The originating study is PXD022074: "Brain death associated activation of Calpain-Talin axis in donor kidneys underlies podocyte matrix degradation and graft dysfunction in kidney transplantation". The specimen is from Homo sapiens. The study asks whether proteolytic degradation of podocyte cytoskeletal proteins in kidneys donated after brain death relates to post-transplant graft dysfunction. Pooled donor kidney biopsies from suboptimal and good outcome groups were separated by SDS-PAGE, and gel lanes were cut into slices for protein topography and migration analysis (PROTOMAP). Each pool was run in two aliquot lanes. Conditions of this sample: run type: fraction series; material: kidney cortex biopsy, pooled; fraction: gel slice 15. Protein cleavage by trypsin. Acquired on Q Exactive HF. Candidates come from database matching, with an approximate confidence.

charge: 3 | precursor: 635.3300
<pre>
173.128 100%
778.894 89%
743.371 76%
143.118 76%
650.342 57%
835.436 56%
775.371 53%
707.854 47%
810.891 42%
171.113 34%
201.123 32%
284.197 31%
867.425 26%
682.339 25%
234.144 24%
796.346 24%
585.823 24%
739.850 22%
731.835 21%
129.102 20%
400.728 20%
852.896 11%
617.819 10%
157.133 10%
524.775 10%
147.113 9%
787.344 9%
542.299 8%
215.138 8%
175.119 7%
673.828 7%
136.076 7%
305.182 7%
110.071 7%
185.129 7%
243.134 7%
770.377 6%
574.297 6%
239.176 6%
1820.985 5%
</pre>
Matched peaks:
  175.119 y1 +R
  524.775 y9 2+
  574.297 y10 2+ +V
  617.819 y11 2+ +S
  682.339 y12 2+ +E
  739.850 y13 2+ +D
  775.371 y14 2+ +A
  810.891 y15 2+ +A
  867.425 y16 2+ +L
  171.113 b2 +GI
  284.197 b3 +L
  585.823 y11-CH4SO 2+
  650.342 y12-CH4SO 2+
  673.828 y12-NH3 2+
  707.854 y13-CH4SO 2+
  743.371 y14-CH4SO 2+
  778.894 y15-CH4SO 2+
  835.436 y16-CH4SO 2+
  143.118 a2
Proposed peptides:
1. GILAADESVGTM[Oxidation]GNRLQR, probability 99%
Mods: oxidation on M12
Bonds covered: 9 of 17
Protein: Fructose-bisphosphate aldolase B (ALDOB, P05062)
Residues: 29-46
Taxon: Homo sapiens
Measured neutral mass: 1902.968 Da
Order taken from the database: G1-I2, G10-Q17